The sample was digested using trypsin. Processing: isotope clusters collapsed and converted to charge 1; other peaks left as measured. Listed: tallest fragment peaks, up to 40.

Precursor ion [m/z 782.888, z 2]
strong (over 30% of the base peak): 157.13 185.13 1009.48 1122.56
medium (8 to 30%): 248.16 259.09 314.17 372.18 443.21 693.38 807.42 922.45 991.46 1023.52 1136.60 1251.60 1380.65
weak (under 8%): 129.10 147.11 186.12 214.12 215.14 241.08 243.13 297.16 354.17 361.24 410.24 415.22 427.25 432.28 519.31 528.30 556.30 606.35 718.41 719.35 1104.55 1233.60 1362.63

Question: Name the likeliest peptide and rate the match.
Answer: ALEELSDNSSSAITK, probability 0.99

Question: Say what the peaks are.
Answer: y(1)-H2O at 129.10, y(1) at 147.11, a(2) at 157.13, b(2) at 185.13, internal-IT at 215.14, internal-EE-H2O at 241.08, internal-LE at 243.13, y(2) at 248.16, internal-EE at 259.09, b(3) at 314.17, internal-LEE-H2O at 354.17, y(3) at 361.24, internal-LEE at 372.18, a(4) at 415.22, y(4) at 432.28, b(4) at 443.21, y(5) at 519.31, a(5) at 528.30, b(5) at 556.30, y(6) at 606.35, y(7) at 693.38, y(8) at 807.42, y(9) at 922.45, y(10)-H2O at 991.46, y(10) at 1009.48, y(11)-H2O at 1104.55, y(11) at 1122.56, y(12)-H2O at 1233.60, y(12) at 1251.60, y(13)-H2O at 1362.63, y(13) at 1380.65

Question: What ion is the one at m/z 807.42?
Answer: The signal at m/z 807.42 is annotated y(8): the last 8 residues (NSSSAITK), charge 1+.